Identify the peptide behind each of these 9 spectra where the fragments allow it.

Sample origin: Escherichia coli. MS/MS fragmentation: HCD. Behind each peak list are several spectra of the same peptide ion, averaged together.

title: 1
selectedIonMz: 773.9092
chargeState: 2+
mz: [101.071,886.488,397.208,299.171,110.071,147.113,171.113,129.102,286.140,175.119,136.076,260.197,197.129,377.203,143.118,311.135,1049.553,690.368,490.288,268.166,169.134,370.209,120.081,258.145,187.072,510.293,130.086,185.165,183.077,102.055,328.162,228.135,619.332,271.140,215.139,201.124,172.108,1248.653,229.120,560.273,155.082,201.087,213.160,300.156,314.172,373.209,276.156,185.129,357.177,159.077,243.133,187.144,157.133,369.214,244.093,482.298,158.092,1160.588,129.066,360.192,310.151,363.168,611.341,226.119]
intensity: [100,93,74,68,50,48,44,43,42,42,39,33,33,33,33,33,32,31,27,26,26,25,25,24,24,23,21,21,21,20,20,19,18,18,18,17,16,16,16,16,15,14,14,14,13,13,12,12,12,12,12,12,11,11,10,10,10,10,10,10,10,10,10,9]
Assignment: VAQAQYPVAEITEK
Conf.: high, 99%
Alternatives: none in contention
Mods: none
Formula: C69H111N17O23
Matched intensity: 60%
Source protein: NAD(P) transhydrogenase subunit beta (pntB, P0AB67)
Species: Escherichia coli
Fragment ions: 101.071 is imm(Q) | 102.055 is imm(E) | 129.102 is y1-H2O | 130.086 is y1-NH3 | 136.076 is imm(Y) | 143.118 is a2 | 147.113 is y1 | 171.113 is b2 | 258.145 is y2-H2O | 268.166 is internal PVA | 271.140 is internal AQA | 276.156 is y2 | 299.171 is b3 | 300.156 is internal VAE | 314.172 is internal AEI | 328.162 is internal QAQ | 360.192 is internal YPV | 363.168 is internal AQY | 370.209 is b4 | 377.203 is y3 | 397.208 is internal PVAE | 490.288 is y4 | 510.293 is internal PVAEI | 611.341 is internal PVAEIT | 619.332 is y5 | 690.368 is y6 | 886.488 is y8 | 1049.553 is y9 | 1160.588 is y10-NH3 | 1248.653 is y11

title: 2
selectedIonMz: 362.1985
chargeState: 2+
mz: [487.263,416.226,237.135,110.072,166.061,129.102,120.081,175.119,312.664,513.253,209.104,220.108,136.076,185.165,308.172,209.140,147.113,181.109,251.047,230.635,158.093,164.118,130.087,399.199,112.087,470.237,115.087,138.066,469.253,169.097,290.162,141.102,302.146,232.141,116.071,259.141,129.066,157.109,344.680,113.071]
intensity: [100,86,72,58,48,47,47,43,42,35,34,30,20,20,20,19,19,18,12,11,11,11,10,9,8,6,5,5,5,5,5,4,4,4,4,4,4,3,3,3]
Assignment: VHAPSGR
Conf.: high, 99%
Alternatives: none in contention
Mods: none
Formula: C30H50N12O9
Matched intensity: 62%
Source protein: Adenylate kinase (adk, P69441)
Species: Escherichia coli
Fragment ions: 110.072 is imm(H) | 112.087 is imm(R-NH3) | 141.102 is internal AP-CO | 157.109 is y1-H2O | 158.093 is y1-NH3 | 169.097 is internal AP | 175.119 is y1 | 181.109 is internal HA-CO | 209.104 is internal HA | 209.140 is a2 | 232.141 is y2 | 237.135 is b2 | 290.162 is b3-H2O | 302.146 is y3-NH3 | 308.172 is b3 | 312.664 is y6++ | 399.199 is y4-NH3 | 416.226 is y4 | 469.253 is y5-H2O | 470.237 is y5-NH3 | 487.263 is y5

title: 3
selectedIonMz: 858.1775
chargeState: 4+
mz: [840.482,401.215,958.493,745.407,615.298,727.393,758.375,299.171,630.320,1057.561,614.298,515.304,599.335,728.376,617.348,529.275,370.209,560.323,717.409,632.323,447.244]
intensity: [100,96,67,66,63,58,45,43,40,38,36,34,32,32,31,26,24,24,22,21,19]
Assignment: VAQALDDLQNAQNDLASYNSQLVSLQTQPER
Conf.: fairly high, 90%
Alternatives: none in contention
Mods: none
Formula: C144H233N43O54
Matched intensity: 41%
Source protein: Mechanosensitive channel MscK (mscK, P77338)
Species: Escherichia coli
Fragment ions: 299.171 is b3 | 370.209 is b4 | 401.215 is y3 | 529.275 is y4 | 630.320 is y5 | 758.375 is y6 | 958.493 is y8 | 1057.561 is y9

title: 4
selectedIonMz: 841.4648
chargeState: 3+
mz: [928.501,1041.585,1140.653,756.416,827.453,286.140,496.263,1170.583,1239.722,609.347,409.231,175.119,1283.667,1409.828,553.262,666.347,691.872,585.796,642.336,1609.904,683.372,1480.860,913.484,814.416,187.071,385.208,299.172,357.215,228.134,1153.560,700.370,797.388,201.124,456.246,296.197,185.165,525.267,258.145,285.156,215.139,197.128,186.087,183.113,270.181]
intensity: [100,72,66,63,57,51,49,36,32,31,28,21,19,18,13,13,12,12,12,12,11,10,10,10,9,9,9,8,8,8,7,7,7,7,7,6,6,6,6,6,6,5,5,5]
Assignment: VGEVANLMVEAGLVVLTAFISPHR
Conf.: high, 99%
Alternatives: none in contention
Mods: none
Formula: C114H188N30O32S
Matched intensity: 93%
Source protein: Adenylyl-sulfate kinase (cysC, P0A6J1)
Species: Escherichia coli
Fragment ions: 175.119 is y1 | 183.113 is internal IS-H2O | 186.087 is internal AN | 187.071 is internal GE | 197.128 is internal LT-H2O | 201.124 is internal IS | 215.139 is internal LT | 228.134 is internal NL | 258.145 is a3 | 270.181 is internal GLV | 285.156 is internal VAN | 286.140 is b3 | 299.172 is internal ANL | 357.215 is a4 | 385.208 is b4 | 409.231 is y3 | 456.246 is b5 | 496.263 is y4 | 553.262 is b6-NH3 | 609.347 is y5 | 666.347 is b7-NH3 | 683.372 is b7 | 756.416 is y6 | 797.388 is b8-NH3 | 814.416 is b8 | 827.453 is y7 | 913.484 is b9 | 928.501 is y8 | 1041.585 is y9 | 1140.653 is y10 | 1153.560 is b12-NH3 | 1170.583 is b12 | 1239.722 is y11 | 1283.667 is b13 | 1409.828 is y13 | 1480.860 is y14 | 1609.904 is y15

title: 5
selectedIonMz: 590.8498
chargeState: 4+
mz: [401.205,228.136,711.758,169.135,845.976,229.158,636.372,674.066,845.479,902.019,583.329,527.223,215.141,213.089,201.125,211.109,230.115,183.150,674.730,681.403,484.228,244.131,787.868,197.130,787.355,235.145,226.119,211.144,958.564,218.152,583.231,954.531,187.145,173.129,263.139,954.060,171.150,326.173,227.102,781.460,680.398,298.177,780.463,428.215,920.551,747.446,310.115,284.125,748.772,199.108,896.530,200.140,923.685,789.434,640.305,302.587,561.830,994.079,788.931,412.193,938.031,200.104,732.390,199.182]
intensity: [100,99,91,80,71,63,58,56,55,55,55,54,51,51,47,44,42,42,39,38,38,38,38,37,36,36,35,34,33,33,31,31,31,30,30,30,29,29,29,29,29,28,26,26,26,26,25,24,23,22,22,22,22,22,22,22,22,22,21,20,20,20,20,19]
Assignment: VQLLGSGSILRHVREAAEILAK
Conf.: low, 60%
Alternatives: anything else (low, 40%)
Fragment ions: 200.140 is a2 | 201.125 is y2-NH3 | 211.109 is b2-NH3 | 218.152 is y2 | 228.136 is b2 | 636.372 is y18+++ | 674.066 is y19+++ | 711.758 is y20+++ | 954.060 is y18++

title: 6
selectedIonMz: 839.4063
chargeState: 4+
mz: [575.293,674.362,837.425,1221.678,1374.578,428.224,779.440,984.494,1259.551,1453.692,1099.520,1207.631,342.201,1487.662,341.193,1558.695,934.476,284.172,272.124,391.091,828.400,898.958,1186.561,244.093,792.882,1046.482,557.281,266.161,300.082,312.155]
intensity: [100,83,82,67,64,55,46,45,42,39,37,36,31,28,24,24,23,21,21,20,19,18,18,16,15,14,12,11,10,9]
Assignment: VLVDGAQAVMHHPVDVQALDC(cam)DFYVFSGHK
Conf.: fairly high, 90%
Alternatives: none in contention
Mods: carbamidomethylation on C21
Formula: C150H224N40O44S2
Matched intensity: 67%
Source protein: Cysteine desulfurase (sufS, P77444)
Species: Escherichia coli
Fragment ions: 244.093 is internal DGA | 266.161 is y2-H2O | 272.124 is internal VDG | 284.172 is y2 | 312.155 is internal PVD | 341.193 is y3 | 391.091 is internal DC(cam)D | 428.224 is y4 | 557.281 is y5-H2O | 575.293 is y5 | 674.362 is y6 | 837.425 is y7 | 898.958 is b17++ | 934.476 is b18++ | 1099.520 is y9 | 1259.551 is y10 | 1374.578 is y11 | 1487.662 is y12 | 1558.695 is y13

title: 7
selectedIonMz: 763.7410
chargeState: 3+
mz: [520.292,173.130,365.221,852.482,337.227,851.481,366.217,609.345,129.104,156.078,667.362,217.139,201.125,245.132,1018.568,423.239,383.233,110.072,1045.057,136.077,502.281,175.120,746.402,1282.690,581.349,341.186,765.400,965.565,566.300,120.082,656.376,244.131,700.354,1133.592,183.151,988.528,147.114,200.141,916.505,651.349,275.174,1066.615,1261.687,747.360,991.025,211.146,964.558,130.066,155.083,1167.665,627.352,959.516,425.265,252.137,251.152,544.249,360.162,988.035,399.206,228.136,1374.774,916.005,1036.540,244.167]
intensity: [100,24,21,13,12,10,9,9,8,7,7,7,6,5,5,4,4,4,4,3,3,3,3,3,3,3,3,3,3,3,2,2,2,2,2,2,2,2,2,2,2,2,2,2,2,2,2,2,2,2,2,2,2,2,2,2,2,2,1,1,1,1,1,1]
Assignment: TVNGSGGGATLLKDPELIYQGAK
Conf.: high, 99%
Alternatives: none in contention
Mods: none
Formula: C100H165N27O34
Matched intensity: 21%
Source protein: tRNA-dihydrouridine(16) synthase (dusC, P33371)
Species: Escherichia coli
Fragment ions: 129.104 is y1-H2O | 136.077 is imm(Y) | 147.114 is y1 | 173.130 is a2 | 200.141 is y2-H2O | 201.125 is b2 | 275.174 is y3 | 566.300 is y5 | 916.005 is y18++ | 916.505 is y18++ M+1 | 959.516 is y19++ | 988.035 is y20++ | 988.528 is y20++ M+1 | 1018.568 is y9 | 1036.540 is b21++ | 1045.057 is y21++ | 1133.592 is y10 | 1261.687 is y11 | 1374.774 is y12

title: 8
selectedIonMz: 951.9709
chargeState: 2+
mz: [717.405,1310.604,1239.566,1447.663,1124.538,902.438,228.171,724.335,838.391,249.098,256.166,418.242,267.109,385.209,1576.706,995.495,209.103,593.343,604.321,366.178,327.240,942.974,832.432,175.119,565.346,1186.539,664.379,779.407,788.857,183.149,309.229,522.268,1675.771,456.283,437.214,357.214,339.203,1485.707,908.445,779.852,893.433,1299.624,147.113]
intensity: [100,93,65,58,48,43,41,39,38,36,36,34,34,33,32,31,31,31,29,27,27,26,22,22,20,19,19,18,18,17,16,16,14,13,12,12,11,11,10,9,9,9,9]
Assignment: VKVEHADEYDLWGSRV
Conf.: high, 99%
Alternatives: none in contention
Mods: none
Formula: C85H127N23O27
Matched intensity: 89%
Source protein: Ribosomal protein uS12 methylthiotransferase RimO (rimO, P0AEI4)
Species: Escherichia coli
Fragment ions: 209.103 is internal HA | 228.171 is b2 | 249.098 is internal EH-H2O | 267.109 is internal EH | 309.229 is b3-H2O | 327.240 is b3 | 339.203 is internal KVE-H2O | 357.214 is internal KVE | 366.178 is internal VEH | 418.242 is y4 | 437.214 is internal VEHA | 456.283 is b4 | 565.346 is a5 | 593.343 is b5 | 604.321 is y5 | 664.379 is b6 | 717.405 is y6 | 724.335 is y12++ | 779.407 is b7 | 779.852 is y13-H2O++ | 788.857 is y13++ | 832.432 is y7 | 838.391 is y14++ | 893.433 is b15++ | 902.438 is y15++ | 908.445 is b8 | 942.974 is parent-H2O++ | 995.495 is y8 | 1124.538 is y9 | 1186.539 is b10 | 1239.566 is y10 | 1299.624 is b11 | 1310.604 is y11 | 1447.663 is y12 | 1485.707 is b12 | 1576.706 is y13 | 1675.771 is y14

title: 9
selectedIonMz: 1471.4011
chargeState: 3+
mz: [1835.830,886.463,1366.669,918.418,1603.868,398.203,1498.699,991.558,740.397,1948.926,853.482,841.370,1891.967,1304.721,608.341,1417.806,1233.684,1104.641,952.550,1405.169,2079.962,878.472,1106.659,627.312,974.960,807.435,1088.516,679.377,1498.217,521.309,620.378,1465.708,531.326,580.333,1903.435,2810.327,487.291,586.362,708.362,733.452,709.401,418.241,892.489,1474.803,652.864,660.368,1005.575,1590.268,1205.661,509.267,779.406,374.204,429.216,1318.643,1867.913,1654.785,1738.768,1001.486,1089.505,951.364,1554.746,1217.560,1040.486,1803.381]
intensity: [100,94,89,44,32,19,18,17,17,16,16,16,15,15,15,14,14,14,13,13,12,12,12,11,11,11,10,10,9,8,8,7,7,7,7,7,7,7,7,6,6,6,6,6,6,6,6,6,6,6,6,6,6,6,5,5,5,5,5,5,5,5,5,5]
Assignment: VPSNPIAQALLEALGEPMLSTSLMLPGSEFTESDPEEIKDR
Conf.: high, 99%
Alternatives: none in contention
Mods: none
Formula: C192H311N47O67S2
Matched intensity: 61%
Source protein: Uncharacterized protein YciO (yciO, P0AFR4)
Species: Escherichia coli
Fragment ions: 398.203 is b4 | 418.241 is y3 | 429.216 is internal PMLS | 509.267 is internal PSNPI | 531.326 is y4 | 608.341 is b6 | 660.368 is y5 | 679.377 is b7 | 807.435 is b8 | 878.472 is b9 | 886.463 is y7 | 918.418 is y16++ | 974.960 is y17++ | 991.558 is b10 | 1001.486 is y8 | 1040.486 is y18++ | 1088.516 is y9 | 1089.505 is y9 M+1 | 1104.641 is b11 | 1217.560 is y10 | 1233.684 is b12 | 1304.721 is b13 | 1405.169 is y25++ | 1417.806 is b14 | 1554.746 is y28++ | 1590.268 is y29++ | 1603.868 is b16 | 1654.785 is y30++ | 1738.768 is y15 | 1803.381 is y33++ | 1835.830 is y16 | 1948.926 is y17 | 2079.962 is y18